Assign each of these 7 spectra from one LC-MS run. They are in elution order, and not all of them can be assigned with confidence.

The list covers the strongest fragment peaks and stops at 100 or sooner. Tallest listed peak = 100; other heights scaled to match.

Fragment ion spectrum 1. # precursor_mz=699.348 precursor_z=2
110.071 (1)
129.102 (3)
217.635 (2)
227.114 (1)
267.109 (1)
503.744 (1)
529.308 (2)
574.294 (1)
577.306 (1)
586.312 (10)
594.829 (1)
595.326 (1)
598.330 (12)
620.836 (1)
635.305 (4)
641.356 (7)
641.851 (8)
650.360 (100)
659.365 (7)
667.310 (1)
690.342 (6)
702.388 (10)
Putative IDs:
1. SRVSVS(+79.97)PGRTSGK: 90%
Monoisotopic mass: 1396.6824 Da | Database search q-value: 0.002 | Protein match: Serine/arginine repetitive matrix protein 1 (Srrm1, Q52KI8)
Marked peaks: y1-18 at 129.102 | b2-17 at 227.114 | b9^2 at 503.744 | b5 at 529.308 | b12-98^2 at 577.306 | b6-98 at 598.330 | prec-98^2 at 650.360 | prec-18^2 at 690.342 | y7 at 702.388

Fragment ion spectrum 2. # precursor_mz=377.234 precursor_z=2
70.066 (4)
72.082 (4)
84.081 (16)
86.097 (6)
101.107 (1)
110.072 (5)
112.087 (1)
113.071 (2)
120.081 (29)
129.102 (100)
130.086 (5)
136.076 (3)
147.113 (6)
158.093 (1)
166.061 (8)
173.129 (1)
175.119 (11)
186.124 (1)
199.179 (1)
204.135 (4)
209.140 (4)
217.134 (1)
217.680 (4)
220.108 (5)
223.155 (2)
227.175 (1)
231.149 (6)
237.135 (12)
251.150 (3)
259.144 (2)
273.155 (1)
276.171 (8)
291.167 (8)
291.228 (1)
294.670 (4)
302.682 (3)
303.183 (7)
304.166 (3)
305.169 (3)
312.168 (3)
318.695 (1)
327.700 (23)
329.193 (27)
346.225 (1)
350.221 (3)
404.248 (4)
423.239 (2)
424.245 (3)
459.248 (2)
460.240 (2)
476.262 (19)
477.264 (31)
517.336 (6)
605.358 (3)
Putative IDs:
1. VHLLSGK: 99%
Monoisotopic mass: 752.4545 Da | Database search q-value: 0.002 | Protein match: Treacle protein (Tcof1, O08784)
Marked peaks: imm V at 72.082 | imm K-17 at 84.081 | imm L/I at 86.097 | imm K at 101.107 | imm H at 110.072 | y1-18 at 129.102 | y1-17 at 130.086 | y1 at 147.113 | y2-18 at 186.124 | y2 at 204.135 | a2 at 209.140 | b2 at 237.135 | y3-18 at 273.155 | y3 at 291.167 | y6-18^2 at 318.695 | y6^2 at 327.700 | b3 at 350.221 | y4 at 404.248 | y5 at 517.336

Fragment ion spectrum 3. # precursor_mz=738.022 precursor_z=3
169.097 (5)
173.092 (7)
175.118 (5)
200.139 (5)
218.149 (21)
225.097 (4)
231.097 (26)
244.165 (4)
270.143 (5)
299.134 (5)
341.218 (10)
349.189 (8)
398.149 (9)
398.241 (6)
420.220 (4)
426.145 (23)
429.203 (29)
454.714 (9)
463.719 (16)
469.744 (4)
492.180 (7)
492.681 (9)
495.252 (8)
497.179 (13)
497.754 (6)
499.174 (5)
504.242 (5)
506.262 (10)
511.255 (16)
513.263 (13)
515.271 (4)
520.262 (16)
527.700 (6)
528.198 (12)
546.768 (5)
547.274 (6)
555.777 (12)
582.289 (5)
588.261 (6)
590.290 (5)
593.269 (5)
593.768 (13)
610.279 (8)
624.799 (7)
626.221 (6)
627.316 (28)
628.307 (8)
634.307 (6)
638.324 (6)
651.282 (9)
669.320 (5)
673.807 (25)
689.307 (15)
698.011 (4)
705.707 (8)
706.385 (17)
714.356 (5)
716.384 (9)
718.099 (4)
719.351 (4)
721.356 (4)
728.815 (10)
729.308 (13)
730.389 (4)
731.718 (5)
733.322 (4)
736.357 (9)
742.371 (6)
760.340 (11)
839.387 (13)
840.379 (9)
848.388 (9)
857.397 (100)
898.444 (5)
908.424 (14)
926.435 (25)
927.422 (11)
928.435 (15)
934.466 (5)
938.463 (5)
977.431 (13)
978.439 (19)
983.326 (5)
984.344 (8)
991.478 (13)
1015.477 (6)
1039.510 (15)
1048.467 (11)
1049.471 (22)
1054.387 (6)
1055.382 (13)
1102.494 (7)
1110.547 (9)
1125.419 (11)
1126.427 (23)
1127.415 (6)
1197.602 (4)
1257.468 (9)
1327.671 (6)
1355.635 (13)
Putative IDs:
1. ATPRPDSNSLASSAPATKDNPD: 99%
Monoisotopic mass: 2211.0404 Da | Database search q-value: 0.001 | Protein match: Treacle protein (Tcof1, O08784)
Marked peaks: internal-AP at 169.097 | b2 at 173.092 | y2 at 231.097 | b3 at 270.143 | internal-PATK at 398.241 | y8^2 at 429.203 | b9-18^2 at 454.714 | b9^2 at 463.719 | b10-18^2 at 511.255 | internal-PATKD at 513.263 | b10^2 at 520.262 | b11-18^2 at 546.768 | b11-17^2 at 547.274 | b11^2 at 555.777 | y5 at 588.261 | b12-18^2 at 590.290 | b13-17^2 at 634.307 | b6 at 638.324 | b14-18^2 at 669.320 | y6 at 689.307 | y7 at 760.340 | b8 at 839.387 | y8-17 at 840.379 | y8 at 857.397 | b9-18 at 908.424 | b9 at 926.435 | y9 at 928.435 | b19^2 at 934.466 | b20^2 at 991.478 | y10 at 1015.477 | b10 at 1039.510 | y11 at 1102.494 | b11 at 1110.547 | b12 at 1197.602 | b14 at 1355.635

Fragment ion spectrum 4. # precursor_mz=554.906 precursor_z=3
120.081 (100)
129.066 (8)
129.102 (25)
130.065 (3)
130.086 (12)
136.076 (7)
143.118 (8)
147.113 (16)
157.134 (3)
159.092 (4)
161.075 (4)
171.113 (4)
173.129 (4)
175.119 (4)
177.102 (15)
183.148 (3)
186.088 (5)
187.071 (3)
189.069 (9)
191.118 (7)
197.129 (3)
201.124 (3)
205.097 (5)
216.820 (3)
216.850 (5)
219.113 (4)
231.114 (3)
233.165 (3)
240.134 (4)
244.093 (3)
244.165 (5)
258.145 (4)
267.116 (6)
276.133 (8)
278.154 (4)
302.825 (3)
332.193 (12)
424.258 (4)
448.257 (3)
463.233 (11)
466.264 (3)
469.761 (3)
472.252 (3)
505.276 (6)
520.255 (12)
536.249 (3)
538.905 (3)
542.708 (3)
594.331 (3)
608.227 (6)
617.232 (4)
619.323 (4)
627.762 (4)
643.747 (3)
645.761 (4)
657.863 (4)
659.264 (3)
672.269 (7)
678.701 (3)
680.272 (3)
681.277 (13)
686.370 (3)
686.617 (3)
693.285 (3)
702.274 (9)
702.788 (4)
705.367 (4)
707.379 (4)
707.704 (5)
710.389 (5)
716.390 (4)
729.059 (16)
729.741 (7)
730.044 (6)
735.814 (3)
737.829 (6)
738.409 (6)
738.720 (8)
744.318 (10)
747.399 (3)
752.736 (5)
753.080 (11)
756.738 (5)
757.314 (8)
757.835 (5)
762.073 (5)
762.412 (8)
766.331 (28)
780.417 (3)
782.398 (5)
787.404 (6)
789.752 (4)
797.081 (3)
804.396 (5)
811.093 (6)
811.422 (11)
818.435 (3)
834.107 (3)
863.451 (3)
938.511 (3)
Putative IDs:
1. MGIASTEEETQAVMK and a calcium ion in place of two protons (+37.947 Da), position not fixed by the fragments: 90%
Protein match: E3 ubiquitin-protein ligase MYCBP2 (Mycbp2, Q7TPH6)
Marked peaks: y1-18 at 129.102 | y1-17 at 130.086 | y1 at 147.113 | a2 at 161.075 | b2 at 189.069 | y2 at 278.154 | y4 at 448.257 | y9-18^2 at 542.708 | y11^2 at 645.761 | y12-18^2 at 672.269 | y12^2 at 681.277 | y13^2 at 737.829 | y14-17^2 at 757.835 | y14^2 at 766.331

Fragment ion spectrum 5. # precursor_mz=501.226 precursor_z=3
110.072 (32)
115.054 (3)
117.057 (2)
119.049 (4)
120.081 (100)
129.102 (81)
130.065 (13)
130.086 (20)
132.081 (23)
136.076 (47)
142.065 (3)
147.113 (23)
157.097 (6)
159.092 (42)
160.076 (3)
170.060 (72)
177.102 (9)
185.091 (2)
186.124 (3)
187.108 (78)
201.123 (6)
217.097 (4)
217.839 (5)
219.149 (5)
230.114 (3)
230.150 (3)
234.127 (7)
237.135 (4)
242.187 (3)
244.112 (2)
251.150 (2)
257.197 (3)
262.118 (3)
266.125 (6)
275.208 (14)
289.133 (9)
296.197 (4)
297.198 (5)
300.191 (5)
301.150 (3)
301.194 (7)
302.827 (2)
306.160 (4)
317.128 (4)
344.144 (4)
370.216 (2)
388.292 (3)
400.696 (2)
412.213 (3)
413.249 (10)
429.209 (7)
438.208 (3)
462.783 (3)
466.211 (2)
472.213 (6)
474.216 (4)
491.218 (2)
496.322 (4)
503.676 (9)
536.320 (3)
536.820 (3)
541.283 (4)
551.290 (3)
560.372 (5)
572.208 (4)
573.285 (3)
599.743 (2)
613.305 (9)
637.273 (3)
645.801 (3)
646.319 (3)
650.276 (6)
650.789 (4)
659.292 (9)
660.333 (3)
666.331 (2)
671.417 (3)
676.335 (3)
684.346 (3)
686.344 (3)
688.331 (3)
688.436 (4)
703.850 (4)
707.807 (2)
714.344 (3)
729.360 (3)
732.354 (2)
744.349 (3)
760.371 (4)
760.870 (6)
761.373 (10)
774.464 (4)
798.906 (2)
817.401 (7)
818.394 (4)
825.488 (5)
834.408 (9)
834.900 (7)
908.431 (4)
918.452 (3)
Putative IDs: unidentified

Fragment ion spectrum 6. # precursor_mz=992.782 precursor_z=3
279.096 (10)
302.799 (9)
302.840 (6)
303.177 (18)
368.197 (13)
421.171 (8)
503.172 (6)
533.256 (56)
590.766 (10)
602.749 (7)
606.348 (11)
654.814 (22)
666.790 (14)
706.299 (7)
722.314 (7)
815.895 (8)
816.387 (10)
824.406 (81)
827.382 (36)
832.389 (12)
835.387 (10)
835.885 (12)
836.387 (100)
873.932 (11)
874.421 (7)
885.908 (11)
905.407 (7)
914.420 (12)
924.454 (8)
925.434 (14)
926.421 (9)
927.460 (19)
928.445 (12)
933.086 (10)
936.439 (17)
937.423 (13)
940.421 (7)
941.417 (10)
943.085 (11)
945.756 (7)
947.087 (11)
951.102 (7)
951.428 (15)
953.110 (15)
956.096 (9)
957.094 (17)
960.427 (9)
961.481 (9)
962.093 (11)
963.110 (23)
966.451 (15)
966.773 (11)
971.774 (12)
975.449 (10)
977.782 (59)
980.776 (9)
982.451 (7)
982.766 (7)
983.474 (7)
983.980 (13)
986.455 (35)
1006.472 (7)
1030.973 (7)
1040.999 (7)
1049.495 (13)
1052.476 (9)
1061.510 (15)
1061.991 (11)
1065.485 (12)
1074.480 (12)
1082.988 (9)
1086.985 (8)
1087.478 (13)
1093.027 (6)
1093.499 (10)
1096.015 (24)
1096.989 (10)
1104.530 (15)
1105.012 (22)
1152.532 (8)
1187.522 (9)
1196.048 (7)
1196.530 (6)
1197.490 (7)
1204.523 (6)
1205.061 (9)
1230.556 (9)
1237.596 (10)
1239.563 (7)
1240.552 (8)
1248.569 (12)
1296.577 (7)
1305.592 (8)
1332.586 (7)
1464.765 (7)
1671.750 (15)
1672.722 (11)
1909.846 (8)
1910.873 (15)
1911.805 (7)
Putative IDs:
1. TTYDSSLSSYTVPLEKDNSEEFRQR with an aluminium ion in place of three protons (+23.958 Da) (unlocalised): 90%
Protein match: Ataxin-2-like protein (Atxn2l, Q7TQH0)
Marked peaks: y2 at 303.177 | y5^2 at 368.197 | y8^2 at 533.256 | y9^2 at 602.749 | y4 at 606.348 | y10^2 at 666.790 | y11-18^2 at 722.314 | y13-18^2 at 827.382 | y13^2 at 836.387 | y14^2 at 885.908 | y15^2 at 936.439 | y17-18^2 at 1052.476 | y17^2 at 1061.510 | b10-18 at 1087.478 | y18-18^2 at 1096.015 | y18^2 at 1105.012 | y19-18^2 at 1152.532 | y20-18^2 at 1196.048 | y20-17^2 at 1196.530 | y20^2 at 1205.061 | y21-18^2 at 1239.563 | y21^2 at 1248.569 | b12 at 1305.592 | y10 at 1332.586 | y13 at 1671.750

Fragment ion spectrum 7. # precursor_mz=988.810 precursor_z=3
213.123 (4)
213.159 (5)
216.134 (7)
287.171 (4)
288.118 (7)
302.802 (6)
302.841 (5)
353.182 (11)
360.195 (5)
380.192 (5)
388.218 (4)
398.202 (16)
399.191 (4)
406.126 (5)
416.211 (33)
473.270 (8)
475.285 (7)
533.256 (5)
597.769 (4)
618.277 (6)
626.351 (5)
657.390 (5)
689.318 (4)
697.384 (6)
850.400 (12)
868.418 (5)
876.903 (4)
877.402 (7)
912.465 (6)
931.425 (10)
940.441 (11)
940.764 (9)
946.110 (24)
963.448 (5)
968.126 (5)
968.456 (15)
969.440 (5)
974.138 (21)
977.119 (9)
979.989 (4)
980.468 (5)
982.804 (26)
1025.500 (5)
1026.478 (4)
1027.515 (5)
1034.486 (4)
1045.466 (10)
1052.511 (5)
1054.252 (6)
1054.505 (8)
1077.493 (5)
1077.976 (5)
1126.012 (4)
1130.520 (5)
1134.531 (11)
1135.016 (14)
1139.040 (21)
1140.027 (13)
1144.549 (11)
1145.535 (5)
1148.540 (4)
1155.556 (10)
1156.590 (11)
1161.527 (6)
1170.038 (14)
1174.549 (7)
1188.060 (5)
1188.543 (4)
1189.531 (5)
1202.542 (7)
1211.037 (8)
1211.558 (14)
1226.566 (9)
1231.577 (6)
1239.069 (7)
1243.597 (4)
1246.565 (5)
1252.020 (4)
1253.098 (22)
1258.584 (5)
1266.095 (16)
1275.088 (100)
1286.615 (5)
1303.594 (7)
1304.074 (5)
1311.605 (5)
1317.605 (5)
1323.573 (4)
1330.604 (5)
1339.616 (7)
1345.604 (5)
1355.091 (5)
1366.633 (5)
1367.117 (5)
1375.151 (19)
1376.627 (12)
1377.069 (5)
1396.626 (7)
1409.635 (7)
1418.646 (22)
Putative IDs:
1. KSAEPLANTVLASETEEEGNAQALGPTAK and a calcium ion in place of two protons (+37.947 Da), position not fixed by the fragments: 90%
Protein match: Treacle protein (Tcof1, O08784)
Marked peaks: internal-VL at 213.159 | b2 at 216.134 | b3 at 287.171 | internal-SAE at 288.118 | a4 at 388.218 | b4-18 at 398.202 | b4-17 at 399.191 | b4 at 416.211 | y5 at 473.270 | b6 at 626.351 | y7 at 657.390 | b7 at 697.384 | b9 at 912.465 | y28^3 at 946.110 | b18^2 at 969.440 | prec-18^3 at 982.804 | y21^2 at 1077.493 | y22-17^2 at 1126.012 | y22^2 at 1134.531 | y12 at 1156.590 | y23-17^2 at 1161.527 | y23^2 at 1170.038 | y24^2 at 1226.566 | b24^2 at 1246.565 | b25-18^2 at 1266.095 | b25^2 at 1275.088 | y13 at 1323.573 | y26-18^2 at 1330.604 | y26^2 at 1339.616 | y27-17^2 at 1366.633 | y27^2 at 1375.151 | b28^2 at 1409.635 | y28^2 at 1418.646

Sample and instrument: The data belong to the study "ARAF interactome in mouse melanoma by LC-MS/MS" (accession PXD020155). organism=Mus musculus. Conditions of this sample: strain: NRAS-mutated mouse melanoma cells; material: cultured melanoma cells; medium: HAM F-12 with 10% fetal bovine serum; extract: anti-ARAF immunoprecipitation, on-bead tryptic digest. Proteins were digested with trypsin. Acquisition: HCD on Q Exactive HF-X.